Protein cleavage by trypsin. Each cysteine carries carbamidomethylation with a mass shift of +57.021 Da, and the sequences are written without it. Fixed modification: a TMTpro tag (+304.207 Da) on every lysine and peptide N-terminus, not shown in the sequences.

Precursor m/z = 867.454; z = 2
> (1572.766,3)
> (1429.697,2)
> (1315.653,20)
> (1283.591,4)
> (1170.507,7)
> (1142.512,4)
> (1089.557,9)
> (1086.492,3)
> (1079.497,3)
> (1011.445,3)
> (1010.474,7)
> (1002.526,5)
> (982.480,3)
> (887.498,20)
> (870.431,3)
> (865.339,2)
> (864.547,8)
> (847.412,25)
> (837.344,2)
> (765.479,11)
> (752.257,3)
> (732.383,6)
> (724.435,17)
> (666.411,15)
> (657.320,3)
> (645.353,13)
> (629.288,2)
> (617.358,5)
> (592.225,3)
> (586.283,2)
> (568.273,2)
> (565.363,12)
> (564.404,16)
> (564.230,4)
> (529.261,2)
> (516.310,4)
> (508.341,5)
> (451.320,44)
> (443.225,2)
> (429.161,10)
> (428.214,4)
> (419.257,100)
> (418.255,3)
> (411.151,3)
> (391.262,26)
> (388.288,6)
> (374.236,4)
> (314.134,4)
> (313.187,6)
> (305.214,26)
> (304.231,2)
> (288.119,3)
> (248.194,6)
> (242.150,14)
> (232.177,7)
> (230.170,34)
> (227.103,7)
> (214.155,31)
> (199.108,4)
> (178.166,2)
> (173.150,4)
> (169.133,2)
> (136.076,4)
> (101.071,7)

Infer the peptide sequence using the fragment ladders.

For the precursor at m/z 867.454 in charge state 2+, the neutral mass is 1732.893 Da.

y series, reading in from the C-terminus, initial value water plus a proton (19.018):
y1 451.320: +432.302 = K(+304.21)
y2 564.404: +113.084 = L/I
y3 724.435: +160.031 = C(+57.02)
y4 887.498: +163.063 = Y
y5 1002.526: +115.028 = a gap consistent with D
y6 1089.557: +87.031 = S
y8 1315.653: +226.096 = a gap, perhaps E + P
MH+ - last y ion: 418.25 = N with the terminal +304.21

b ions in order from the N-terminus, measured from a proton (1.007):
b1 419.257: +418.250 = N with the terminal +304.21
b2 516.310: +97.053 = P
b3 645.353: +129.043 = E
b4 732.383: +87.030 = S
b5 847.412: +115.029 = a gap consistent with D
b6 1010.474: +163.062 = Y
b7 1170.507: +160.033 = C(+57.02)
b8 1283.591: +113.084 = L/I
MH+ - H2O - last b ion: 432.30 = K(+304.21)

Result: NPES[115.029 Da]YCLK, incomplete where a mass is shown. L stands for leucine or isoleucine, which have the same mass.

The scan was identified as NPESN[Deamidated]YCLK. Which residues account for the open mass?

Gap 115.029 -> N[Deamidated] (115.027)
The peptide's calculated mass is 1732.895 Da.

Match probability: 99%
Explained peaks:
136.076  imm Y
199.108  PE-CO internal
227.103  PE internal
305.214  whole tag
314.134  PES internal
391.262  a1
419.257  b1
429.161  PESN[Deamidated] internal
451.320  y1
516.310  b2
564.404  y2
592.225  PESN[Deamidated]Y internal
617.358  a3
645.353  b3
724.435  y3
732.383  b4
752.257  PESN[Deamidated]YC internal
847.412  b5
887.498  y4
982.480  a6
1002.526  y5
1010.474  b6
1089.557  y6
1142.512  a7
1170.507  b7
1283.591  b8
1315.653  y8